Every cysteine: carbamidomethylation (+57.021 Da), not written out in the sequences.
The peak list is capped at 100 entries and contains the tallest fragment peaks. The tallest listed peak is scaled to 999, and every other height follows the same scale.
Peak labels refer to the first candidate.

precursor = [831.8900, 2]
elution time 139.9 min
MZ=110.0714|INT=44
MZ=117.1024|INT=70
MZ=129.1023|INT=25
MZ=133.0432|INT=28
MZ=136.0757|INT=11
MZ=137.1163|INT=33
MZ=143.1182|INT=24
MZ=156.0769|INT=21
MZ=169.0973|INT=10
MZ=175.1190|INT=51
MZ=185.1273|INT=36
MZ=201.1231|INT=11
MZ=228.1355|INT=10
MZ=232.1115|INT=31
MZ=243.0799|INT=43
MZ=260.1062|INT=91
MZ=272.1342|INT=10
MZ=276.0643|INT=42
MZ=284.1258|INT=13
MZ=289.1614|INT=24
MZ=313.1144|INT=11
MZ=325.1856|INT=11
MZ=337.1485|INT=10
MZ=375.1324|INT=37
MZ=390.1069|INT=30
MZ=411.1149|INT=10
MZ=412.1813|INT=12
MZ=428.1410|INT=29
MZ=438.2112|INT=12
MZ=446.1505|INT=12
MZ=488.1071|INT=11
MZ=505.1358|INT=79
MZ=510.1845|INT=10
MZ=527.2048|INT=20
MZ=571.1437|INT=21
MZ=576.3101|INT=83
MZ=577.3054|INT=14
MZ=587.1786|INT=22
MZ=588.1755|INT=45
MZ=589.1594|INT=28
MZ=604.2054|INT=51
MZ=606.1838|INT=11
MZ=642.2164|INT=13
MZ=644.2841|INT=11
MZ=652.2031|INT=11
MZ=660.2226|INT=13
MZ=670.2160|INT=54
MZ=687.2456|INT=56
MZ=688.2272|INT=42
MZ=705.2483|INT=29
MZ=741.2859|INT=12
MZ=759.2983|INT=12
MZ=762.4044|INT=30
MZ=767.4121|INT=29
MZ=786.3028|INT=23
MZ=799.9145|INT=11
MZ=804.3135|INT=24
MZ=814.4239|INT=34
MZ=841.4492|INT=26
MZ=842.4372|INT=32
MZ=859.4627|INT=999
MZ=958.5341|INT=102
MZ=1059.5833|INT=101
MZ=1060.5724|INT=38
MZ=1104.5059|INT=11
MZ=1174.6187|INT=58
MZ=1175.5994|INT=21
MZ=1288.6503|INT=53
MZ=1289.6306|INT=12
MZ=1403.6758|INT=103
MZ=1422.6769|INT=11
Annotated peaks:
  175.1190 y1
  289.1614 y2
  576.3101 y5
  762.4044 y7
  859.4627 y8
  958.5341 y9
  1059.5833 y10
  1174.6187 y11
  1288.6503 y12
  1403.6758 y13
  260.1062 b2
  375.1324 b3
  604.2054 b5
  705.2483 b6
  804.3135 b7
  272.1342 y2-NH3
  841.4492 y8-H2O
  842.4372 y8-NH3
  587.1786 b5-NH3
  687.2456 b6-H2O
  688.2272 b6-NH3
  786.3028 b7-H2O
  232.1115 a2
  201.1231 internal-TV
  228.1355 internal-IN
  276.0643 internal-CD
  390.1069 internal-CDN
  446.1505 internal-DNDT
  505.1358 internal-CDND
  133.0432 Imm-C(cam)
Peptide: VCDNDTVPSVSSINR - near certain
Modified residues: only the fixed ones
Calculated monoisotopic mass: 1661.7679 Da
Precursor error: -1.5 ppm
Matched intensity: 72%
Measured neutral mass: 1661.765 Da
Order not fixed by the main ion series: V1-C2, S9-V10, S11-I13

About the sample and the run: Species of origin: Homo sapiens. Sample details: material: formalin-fixed paraffin-embedded tumor tissue; clinical group: diffuse large B-cell lymphoma; mixed: patient tumor and super-SILAC cell line standard; extract: tryptic peptides, strong anion exchange fractionation. Proteins were proteolysed with trypsin. Fragmentation: HCD.